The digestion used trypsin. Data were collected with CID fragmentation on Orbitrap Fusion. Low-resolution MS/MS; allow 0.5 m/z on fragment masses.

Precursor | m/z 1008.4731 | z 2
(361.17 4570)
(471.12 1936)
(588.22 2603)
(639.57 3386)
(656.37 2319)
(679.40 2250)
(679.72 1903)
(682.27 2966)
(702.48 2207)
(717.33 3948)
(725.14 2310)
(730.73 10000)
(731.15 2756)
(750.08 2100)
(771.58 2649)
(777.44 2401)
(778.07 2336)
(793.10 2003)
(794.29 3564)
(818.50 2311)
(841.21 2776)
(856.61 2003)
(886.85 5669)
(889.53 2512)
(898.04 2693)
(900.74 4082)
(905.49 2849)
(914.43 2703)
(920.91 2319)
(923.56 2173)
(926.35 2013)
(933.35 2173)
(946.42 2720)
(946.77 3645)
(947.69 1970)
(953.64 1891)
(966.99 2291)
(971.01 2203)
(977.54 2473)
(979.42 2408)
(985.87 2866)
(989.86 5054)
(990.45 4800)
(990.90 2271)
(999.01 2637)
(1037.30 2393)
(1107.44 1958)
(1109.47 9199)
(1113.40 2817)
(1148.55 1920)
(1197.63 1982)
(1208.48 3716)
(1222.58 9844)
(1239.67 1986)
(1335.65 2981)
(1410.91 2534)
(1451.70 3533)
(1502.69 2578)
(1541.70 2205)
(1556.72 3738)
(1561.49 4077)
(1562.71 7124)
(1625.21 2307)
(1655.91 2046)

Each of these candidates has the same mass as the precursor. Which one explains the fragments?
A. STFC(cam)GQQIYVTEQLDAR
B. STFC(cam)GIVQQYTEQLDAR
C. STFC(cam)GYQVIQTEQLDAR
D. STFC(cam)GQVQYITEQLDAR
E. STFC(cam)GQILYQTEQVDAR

E
b and y ions with a match: 6 for A, 5 for B, 5 for C, 6 for D and 13 for E.

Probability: 99%
Annotation:
ion	m/z
y3	361.17
y5	588.22
y6	717.33
b7-NH3	777.44
b7	794.29
y7	818.50
y15²⁺	914.43
y8	946.42
y9	1109.47
y10	1222.58
y11	1335.65
y13-H2O	1502.69
b13	1556.72